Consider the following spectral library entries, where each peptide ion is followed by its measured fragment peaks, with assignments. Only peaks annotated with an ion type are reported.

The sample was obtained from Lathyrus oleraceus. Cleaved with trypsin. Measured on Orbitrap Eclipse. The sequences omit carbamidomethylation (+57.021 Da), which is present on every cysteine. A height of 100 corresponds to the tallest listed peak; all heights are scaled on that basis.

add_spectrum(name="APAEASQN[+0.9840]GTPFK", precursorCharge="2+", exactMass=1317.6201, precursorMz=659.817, data={129.102: (6, "y1-H2O"), 130.086: (5, "y1-NH3"), 141.102: (62, "a2"), 147.113: (12, "y1"), 169.097: (53, "b2"), 173.092: (5, "AE-CO internal"), 201.087: (10, "AE internal"), 217.133: (8, "PF-CO internal"), 222.124: (7, "b3-H2O"), 240.134: (26, "b3"), 245.128: (7, "PF internal"), 272.124: (6, "AEA internal"), 294.181: (9, "y2"), 298.140: (35, "PAE internal"), 341.182: (13, "a4"), 351.167: (5, "b4-H2O"), 369.177: (52, "b4"), 373.224: (5, "y3-H2O"), 391.234: (65, "y3"), 412.219: (9, "a5"), 422.203: (2, "b5-H2O"), 440.214: (15, "b5"), 456.208: (4, "PAEAS internal"), 492.282: (9, "y4"), 509.236: (3, "b6-H2O"), 527.247: (3, "b6"), 531.292: (9, "y5-H2O"), 549.303: (38, "y5"), 584.268: (3, "PAEASQ internal"), 615.294: (19, "y12-H2O²⁺"), 615.787: (4, "y12-NH3²⁺"), 624.299: (100, "y12²⁺"), 637.299: (2, "b7-H2O"), 646.317: (7, "y6-H2O"), 650.814: (10, "prec-H2O²⁺"), 651.305: (3, "prec-NH3²⁺"), 655.305: (4, "b7"), 664.330: (54, "y6"), 770.332: (5, "b8"), 774.378: (5, "y7-H2O"), 775.362: (14, "y7-NH3"), 792.388: (14, "y7"), 861.409: (7, "y8-H2O"), 879.419: (74, "y8"), 910.390: (7, "b10-H2O"), 928.399: (7, "b10"), 932.446: (9, "y9-H2O"), 950.456: (81, "y9"), 1061.488: (15, "y10-H2O"), 1079.497: (57, "y10"), 1132.522: (9, "y11-H2O"), 1150.534: (71, "y11"), 1247.587: (3, "y12")})
Chance of being right: 99%

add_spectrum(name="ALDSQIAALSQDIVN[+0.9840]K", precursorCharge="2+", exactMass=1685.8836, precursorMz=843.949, data={101.071: (3, "immonium Q"), 129.101: (5, "y1-H2O"), 147.112: (5, "y1"), 157.133: (18, "a2"), 175.071: (3, "DS-CO internal"), 185.128: (11, "b2"), 203.066: (5, "DS internal"), 216.098: (9, "SQ internal"), 229.119: (4, "LD internal"), 262.140: (8, "y2"), 300.155: (16, "b3"), 313.115: (7, "DSQ-H2O internal"), 329.182: (5, "SQI internal"), 331.124: (13, "DSQ internal"), 361.207: (10, "y3"), 369.175: (4, "b4-H2O"), 387.187: (10, "b4"), 400.220: (3, "SQIA internal"), 444.210: (13, "LDSQ internal"), 474.293: (6, "y4"), 497.235: (13, "b5-H2O"), 498.224: (5, "b5-NH3"), 515.247: (26, "b5"), 589.314: (6, "y5"), 600.331: (4, "a6"), 610.320: (5, "b6-H2O"), 611.305: (5, "b6-NH3"), 628.331: (15, "b6"), 681.357: (6, "b7-H2O"), 682.344: (3, "b7-NH3"), 699.368: (12, "b7"), 700.353: (3, "y6-NH3"), 717.377: (10, "y6"), 752.387: (3, "b8-H2O"), 770.402: (8, "b8"), 804.410: (41, "y7"), 917.493: (32, "y8"), 988.531: (50, "y9"), 1059.569: (100, "y10"), 1172.651: (43, "y11"), 1283.682: (4, "y12-NH3"), 1300.707: (7, "y12"), 1387.741: (5, "y13"), 1502.774: (4, "y14")})
Chance of being right: 98%